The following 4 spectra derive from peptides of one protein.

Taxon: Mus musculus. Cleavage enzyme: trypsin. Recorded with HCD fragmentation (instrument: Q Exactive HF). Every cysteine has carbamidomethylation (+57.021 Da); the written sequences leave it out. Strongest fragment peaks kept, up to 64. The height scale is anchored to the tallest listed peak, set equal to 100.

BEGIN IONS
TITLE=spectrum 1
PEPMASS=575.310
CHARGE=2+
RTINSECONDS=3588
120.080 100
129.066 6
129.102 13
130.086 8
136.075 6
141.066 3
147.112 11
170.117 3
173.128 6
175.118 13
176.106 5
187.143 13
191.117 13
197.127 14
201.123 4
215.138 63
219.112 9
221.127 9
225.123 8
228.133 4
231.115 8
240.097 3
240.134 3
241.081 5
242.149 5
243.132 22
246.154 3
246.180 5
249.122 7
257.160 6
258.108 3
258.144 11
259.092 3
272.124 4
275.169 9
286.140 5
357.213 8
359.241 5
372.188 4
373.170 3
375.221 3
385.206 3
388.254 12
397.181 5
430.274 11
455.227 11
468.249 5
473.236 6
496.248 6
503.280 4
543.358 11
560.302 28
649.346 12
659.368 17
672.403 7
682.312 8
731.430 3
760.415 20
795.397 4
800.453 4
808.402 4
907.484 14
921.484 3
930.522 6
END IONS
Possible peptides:
- ELFTVGDLQK	near certain, 99%
Fragment annotation: Imm-F = 120.080; y1-H2O = 129.102; y1-NH3 = 130.086; y1 = 147.112; internal-TV-CO = 173.128; internal-TV = 201.123; a2 = 215.138; internal-FT-CO = 221.127; b2-H2O = 225.123; internal-LQ = 242.149; b2 = 243.132; internal-FT = 249.122; y2-H2O = 257.160; y2-NH3 = 258.144; internal-VGD = 272.124; y2 = 275.169; internal-GDL = 286.140; b3-H2O = 372.188; internal-TVGD = 373.170; internal-VGDL = 385.206; y3 = 388.254; b4-H2O = 473.236; y4 = 503.280; y5 = 560.302; y6 = 659.368; y7 = 760.415; y8 = 907.484

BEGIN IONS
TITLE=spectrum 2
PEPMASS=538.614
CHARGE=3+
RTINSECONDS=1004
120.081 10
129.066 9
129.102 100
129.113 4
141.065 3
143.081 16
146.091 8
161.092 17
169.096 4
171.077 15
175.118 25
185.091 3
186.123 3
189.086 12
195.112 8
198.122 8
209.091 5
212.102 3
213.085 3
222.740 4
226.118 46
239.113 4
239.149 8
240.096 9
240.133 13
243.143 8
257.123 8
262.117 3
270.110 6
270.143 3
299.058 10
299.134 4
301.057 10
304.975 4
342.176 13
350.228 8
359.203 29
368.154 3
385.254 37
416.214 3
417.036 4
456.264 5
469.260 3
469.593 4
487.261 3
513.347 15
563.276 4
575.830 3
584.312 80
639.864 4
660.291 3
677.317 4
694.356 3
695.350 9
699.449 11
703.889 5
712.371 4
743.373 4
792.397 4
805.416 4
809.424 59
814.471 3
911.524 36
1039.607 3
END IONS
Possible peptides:
- KGTEFNKPQPQPSR	near certain, 99%
Fragment annotation: Imm-F = 120.081; Imm-R = 129.113; b2-NH3 = 169.096; y1 = 175.118; b2 = 186.123; b3-NH3 = 270.143; y3-NH3 = 342.176; y3 = 359.203; b4 = 416.214; y8(2+) = 469.260; y4 = 487.261; b5 = 563.276; y5 = 584.312; b6-NH3 = 660.291; b6 = 677.317; y6-H2O = 694.356; y6-NH3 = 695.350; y6 = 712.371; y13(2+) = 743.373; y7-NH3 = 792.397; b7 = 805.416; y7 = 809.424
Probable co-eluting peptide: STQQQKPDSVKPLR, charge 3, m/z 537.96; its peaks: b2 = 189.086; y3 = 385.254; y4 = 513.347; y6 = 699.449; y7 = 814.471; y8 = 911.524

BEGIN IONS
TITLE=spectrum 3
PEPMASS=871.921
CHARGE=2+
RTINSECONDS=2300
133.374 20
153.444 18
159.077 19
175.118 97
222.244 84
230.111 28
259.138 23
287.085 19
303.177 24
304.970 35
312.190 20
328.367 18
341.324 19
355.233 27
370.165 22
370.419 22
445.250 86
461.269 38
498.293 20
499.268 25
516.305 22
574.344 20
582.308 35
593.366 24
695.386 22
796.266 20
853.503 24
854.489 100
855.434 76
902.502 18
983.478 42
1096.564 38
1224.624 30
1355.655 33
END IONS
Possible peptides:
- SATQMQLQCLHAAQR	near certain, 99%
Fragment annotation: b2 = 159.077; y1 = 175.118; internal-TQ = 230.111; y2 = 303.177; b4-H2O = 370.165; y4 = 445.250; y5 = 582.308; y6 = 695.386; y7 = 855.434; y8 = 983.478; y9 = 1096.564; y10 = 1224.624; y11 = 1355.655

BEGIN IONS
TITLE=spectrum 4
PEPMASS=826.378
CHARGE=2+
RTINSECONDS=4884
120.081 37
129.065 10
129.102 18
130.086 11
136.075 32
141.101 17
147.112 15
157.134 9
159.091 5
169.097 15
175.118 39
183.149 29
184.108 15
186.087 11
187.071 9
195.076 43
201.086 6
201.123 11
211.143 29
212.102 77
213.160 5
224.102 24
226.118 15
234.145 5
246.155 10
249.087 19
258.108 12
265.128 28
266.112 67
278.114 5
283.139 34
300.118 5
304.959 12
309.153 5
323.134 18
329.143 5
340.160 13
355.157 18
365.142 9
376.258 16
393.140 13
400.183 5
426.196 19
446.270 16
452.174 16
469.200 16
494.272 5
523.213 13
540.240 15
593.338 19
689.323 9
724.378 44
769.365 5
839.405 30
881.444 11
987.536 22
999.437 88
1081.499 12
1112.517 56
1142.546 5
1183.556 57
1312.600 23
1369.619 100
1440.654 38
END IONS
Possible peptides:
- NPAGEAICDMFSLAR	near certain, 99%
Fragment annotation: Imm-F = 120.081; internal-AG = 129.065; internal-PA-CO = 141.101; internal-PA = 169.097; y1 = 175.118; a2 = 184.108; internal-GE = 187.071; b2-NH3 = 195.076; internal-EA = 201.086; internal-SL = 201.123; b2 = 212.102; internal-PAG = 226.118; y2 = 246.155; internal-AGE = 258.108; b3-H2O = 265.128; b3-NH3 = 266.112; b3 = 283.139; b4-NH3 = 323.134; internal-AGEA = 329.143; b4 = 340.160; internal-PAGE = 355.157; internal-PAGEA = 426.196; y4 = 446.270; b5-NH3 = 452.174; b5 = 469.200; b6-NH3 = 523.213; b6 = 540.240; y5 = 593.338; y6 = 724.378; y14(2+) = 769.365; y7 = 839.405; y8 = 999.437; y9 = 1112.517; y10 = 1183.556; y11 = 1312.600; y12 = 1369.619; y13 = 1440.654

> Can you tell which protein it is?
DNA excision repair protein ERCC-6-like (Ercc6l, Q8BHK9).

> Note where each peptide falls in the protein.
NPAGEAICDMFSLAR (350-364), ELFTVGDLQK (629-638), SATQMQLQCLHAAQR (639-653), KGTEFNKPQPQPSR (743-756).

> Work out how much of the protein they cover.
54 of its 1240 residues (4%).